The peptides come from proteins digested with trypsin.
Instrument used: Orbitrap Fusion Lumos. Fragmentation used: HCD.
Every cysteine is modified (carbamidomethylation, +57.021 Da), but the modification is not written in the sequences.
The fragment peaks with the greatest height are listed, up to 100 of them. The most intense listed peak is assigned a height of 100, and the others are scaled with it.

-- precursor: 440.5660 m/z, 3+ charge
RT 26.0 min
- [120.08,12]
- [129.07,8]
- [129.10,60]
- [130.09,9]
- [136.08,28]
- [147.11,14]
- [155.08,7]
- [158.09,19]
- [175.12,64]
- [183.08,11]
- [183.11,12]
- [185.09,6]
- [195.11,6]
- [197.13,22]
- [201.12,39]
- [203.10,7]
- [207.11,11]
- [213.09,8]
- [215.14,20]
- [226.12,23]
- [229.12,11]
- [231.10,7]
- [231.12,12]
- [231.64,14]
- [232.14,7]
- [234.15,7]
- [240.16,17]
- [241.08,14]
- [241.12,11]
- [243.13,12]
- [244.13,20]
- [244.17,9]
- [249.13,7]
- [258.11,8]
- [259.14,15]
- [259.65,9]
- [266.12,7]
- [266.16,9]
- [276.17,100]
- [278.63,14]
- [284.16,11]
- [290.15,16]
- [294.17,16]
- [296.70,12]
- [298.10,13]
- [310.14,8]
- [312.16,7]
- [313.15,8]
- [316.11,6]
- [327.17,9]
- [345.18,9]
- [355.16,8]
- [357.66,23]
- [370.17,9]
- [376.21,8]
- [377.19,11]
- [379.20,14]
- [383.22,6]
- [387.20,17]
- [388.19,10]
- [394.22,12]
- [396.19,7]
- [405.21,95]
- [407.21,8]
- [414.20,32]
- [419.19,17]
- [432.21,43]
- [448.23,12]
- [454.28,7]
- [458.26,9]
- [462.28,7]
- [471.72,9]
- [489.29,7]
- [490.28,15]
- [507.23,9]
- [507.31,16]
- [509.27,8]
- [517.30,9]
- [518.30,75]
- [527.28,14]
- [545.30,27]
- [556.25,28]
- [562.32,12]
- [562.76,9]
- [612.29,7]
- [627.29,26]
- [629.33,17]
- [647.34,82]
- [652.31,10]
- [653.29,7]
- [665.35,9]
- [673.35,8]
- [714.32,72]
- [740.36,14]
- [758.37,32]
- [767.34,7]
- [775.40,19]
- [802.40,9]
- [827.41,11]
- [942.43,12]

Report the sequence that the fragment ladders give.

The 3+ precursor at m/z 440.5660 corresponds to a neutral mass of 1318.676 Da.

For the y series, read from the C-terminus and start from water plus a proton (19.018):
y1 175.12: +156.10 = R
y2 276.17: +101.05 = T
y3 405.21: +129.04 = E
y4 518.30: +113.09 = L/I
y5 647.34: +129.04 = E
y6 775.40: +128.06 = Q
Step from the last y ion to MH+: 544.28 = a gap, left open

b series, read from the N-terminus, beginning at a proton (1.007):
b2 244.13: +243.12 = possibly D + K, or R + S
b4 432.21: +188.08 = possibly G + M, or S + T
b5 545.30: +113.09 = L/I
b6 673.35: +128.05 = Q
b7 802.40: +129.05 = E

What the steps support is [243.12 Da][188.08 Da]LQELETR; they leave the rest open. L = Leu or Ile.

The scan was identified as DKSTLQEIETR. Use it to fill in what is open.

DK accounts for the 243.12 gap (calc. 243.122).
ST accounts for the 188.08 gap (calc. 188.080).
Calculated mass 1318.673 Da; observed 1318.676 Da.

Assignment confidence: 99%
Ion assignments: 175.12 (y(1)); 276.17 (y(2)); 405.21 (y(3)); 518.30 (y(4)); 259.65 (y(4)^2); 647.34 (y(5)); 775.40 (y(6)); 244.13 (b(2)); 432.21 (b(4)); 545.30 (b(5)); 673.35 (b(6)); 802.40 (b(7)); 158.09 (y(1)-17); 259.14 (y(2)-17); 387.20 (y(3)-18); 388.19 (y(3)-17); 629.33 (y(5)-18); 758.37 (y(6)-17); 379.20 (y(6)-18^2); 226.12 (b(2)-18); 313.15 (b(3)-18); 414.20 (b(4)-18); 527.28 (b(5)-18); 517.30 (a(5)); 197.13 (int. TL-18); 203.10 (int. ET-28); 213.09 (int. ET-18); 215.14 (int. TL); 231.10 (int. ET); 243.13 (int. EI); 258.11 (int. QE)
Probably mixed in: KHQLLEADISAHEDR, charge 4, m/z 441.23; its peaks: 266.16 (b(2)); 290.15 (y(2)); 394.22 (b(3)); 419.19 (y(3)); 507.31 (b(4)); 556.25 (y(4)); 627.29 (y(5)); 714.32 (y(6)); 942.43 (y(8))